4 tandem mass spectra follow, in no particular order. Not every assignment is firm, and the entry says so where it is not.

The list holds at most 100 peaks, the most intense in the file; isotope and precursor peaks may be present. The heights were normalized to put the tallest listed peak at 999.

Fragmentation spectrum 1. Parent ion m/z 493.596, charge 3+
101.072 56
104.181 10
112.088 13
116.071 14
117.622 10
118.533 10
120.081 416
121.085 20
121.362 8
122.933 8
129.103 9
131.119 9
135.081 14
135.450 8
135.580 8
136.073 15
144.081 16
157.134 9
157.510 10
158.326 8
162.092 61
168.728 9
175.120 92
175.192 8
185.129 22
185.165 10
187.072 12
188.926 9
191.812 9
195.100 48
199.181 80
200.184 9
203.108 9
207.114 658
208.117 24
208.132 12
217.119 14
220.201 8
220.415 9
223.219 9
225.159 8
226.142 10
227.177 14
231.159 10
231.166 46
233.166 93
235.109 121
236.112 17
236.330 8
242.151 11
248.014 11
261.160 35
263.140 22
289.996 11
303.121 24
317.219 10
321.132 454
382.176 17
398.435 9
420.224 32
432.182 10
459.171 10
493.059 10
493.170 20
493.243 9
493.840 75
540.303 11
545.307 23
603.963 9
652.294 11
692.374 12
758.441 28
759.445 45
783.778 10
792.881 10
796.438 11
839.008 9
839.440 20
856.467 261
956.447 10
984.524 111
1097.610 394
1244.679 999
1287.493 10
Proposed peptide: SFFLQPGERLER
Assignment confidence: medium
Fragment annotation: imm(Q) 101.07; imm(R-NH3) 112.09; imm(F) 120.08; imm(F) M+1 121.09; y1 175.12; int. GE 187.07; a2 207.11; a2 M+1 208.12; int. FL-CO 233.17; b2 235.11; b2 M+1 236.11; int. LQ 242.15; int. FL 261.16; b3 382.18; y7-NH3(2+) 420.22; y9-H2O(2+) 540.30; y7-NH3 839.44; y7 856.47; y8 984.52; y9 1097.61; y10 1244.68

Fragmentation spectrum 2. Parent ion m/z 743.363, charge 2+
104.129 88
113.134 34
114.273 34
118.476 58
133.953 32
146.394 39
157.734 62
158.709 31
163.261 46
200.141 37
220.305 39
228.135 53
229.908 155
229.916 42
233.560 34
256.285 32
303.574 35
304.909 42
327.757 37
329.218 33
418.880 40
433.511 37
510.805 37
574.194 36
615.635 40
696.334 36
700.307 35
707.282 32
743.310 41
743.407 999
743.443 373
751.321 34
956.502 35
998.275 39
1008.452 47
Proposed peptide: NIIHGSDSVESAEK
Assignment confidence: low
Fragment annotation: a2 200.14; b2 228.14; y10 1008.45

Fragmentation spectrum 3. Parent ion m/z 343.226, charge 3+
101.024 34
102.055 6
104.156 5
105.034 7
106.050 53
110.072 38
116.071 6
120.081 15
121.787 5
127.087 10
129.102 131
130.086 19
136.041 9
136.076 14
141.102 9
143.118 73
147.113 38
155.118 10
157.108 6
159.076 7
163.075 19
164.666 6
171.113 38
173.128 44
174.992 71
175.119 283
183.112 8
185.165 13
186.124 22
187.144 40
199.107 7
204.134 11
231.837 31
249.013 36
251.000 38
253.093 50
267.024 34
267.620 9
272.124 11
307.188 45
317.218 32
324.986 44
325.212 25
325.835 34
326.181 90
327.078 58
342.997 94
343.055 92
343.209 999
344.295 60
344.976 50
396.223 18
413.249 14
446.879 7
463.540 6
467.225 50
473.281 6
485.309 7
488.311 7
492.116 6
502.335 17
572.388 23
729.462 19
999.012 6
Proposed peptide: KAVGGLGKLGK
Assignment confidence: fairly high
Theoretical neutral mass: 1026.6550 Da
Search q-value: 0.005
From protein: Dermcidin (DCD, P81605)
Fragment annotation: y1-H2O 129.10; y1-NH3 130.09; b3-H2O(2+) 141.10; y1 147.11; b2-NH3 183.11; y2-H2O 186.12; y2 204.13; y3 317.22; b5-NH3 396.22; b5 413.25; y5-NH3 485.31; y5 502.34; y8 729.46

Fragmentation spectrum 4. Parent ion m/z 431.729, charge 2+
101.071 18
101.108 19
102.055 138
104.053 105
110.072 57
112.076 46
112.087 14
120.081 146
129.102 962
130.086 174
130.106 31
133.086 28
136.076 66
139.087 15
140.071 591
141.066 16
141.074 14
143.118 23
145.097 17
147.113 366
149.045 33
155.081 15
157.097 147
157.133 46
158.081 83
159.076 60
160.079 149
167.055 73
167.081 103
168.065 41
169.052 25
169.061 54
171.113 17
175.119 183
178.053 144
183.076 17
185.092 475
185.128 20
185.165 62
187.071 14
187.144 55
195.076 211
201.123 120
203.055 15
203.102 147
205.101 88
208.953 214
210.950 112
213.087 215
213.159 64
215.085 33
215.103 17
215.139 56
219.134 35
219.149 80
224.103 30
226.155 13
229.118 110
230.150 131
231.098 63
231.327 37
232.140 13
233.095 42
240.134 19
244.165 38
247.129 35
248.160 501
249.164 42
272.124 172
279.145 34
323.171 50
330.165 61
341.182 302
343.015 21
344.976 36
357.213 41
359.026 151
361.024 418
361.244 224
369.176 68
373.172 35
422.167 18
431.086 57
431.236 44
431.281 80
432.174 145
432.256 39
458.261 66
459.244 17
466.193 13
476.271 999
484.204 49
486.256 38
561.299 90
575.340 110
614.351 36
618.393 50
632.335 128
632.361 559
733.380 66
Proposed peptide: ETGVDLTK
Assignment confidence: high
Theoretical neutral mass: 861.4444 Da
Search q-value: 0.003
From protein: Stress-70 protein, mitochondrial (Hspa9, P38647)
Fragment annotation: imm(K) 101.11; a1 102.06; y1-H2O 129.10; y1-NH3 130.09; y1-H2O M+1 130.11; y1 147.11; a2 203.10; b2-H2O 213.09; y2-H2O 230.15; b2 231.10; y2 248.16; y2 M+1 249.16; int. GVD 272.12; int. DLT 330.17; y3 361.24; b4-H2O 369.18; int. TGVD 373.17; y4-H2O 458.26; y4-NH3 459.24; y4 476.27; b5-H2O 484.20; y5 575.34; y6-H2O 614.35; y6 632.36

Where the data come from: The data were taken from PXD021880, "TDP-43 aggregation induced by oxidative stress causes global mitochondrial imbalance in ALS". The sample was obtained from Mus musculus. Proteins were subjected to digestion with trypsin. Recorded on Q Exactive HF. Fragment m/z values are singly charged equivalents where a charge could be assigned, and as recorded otherwise.